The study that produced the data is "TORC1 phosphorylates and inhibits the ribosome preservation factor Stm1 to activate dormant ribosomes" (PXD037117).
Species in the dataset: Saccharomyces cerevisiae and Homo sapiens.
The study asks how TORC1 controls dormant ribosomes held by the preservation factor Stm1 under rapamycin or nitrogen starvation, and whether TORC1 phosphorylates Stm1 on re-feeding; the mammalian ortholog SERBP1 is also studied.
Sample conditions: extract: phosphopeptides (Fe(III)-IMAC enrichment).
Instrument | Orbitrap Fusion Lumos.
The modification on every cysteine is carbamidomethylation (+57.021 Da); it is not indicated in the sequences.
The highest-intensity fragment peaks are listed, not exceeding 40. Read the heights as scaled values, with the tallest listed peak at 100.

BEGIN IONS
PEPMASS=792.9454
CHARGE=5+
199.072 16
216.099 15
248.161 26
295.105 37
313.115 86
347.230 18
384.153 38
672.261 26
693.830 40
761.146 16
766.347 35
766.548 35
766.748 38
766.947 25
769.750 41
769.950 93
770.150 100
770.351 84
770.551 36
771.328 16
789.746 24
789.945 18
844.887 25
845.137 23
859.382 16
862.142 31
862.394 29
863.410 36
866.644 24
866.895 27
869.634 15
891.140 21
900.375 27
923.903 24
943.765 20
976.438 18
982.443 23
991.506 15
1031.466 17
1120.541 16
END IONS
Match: no confident match
Precursor neutral mass: 3959.691 Da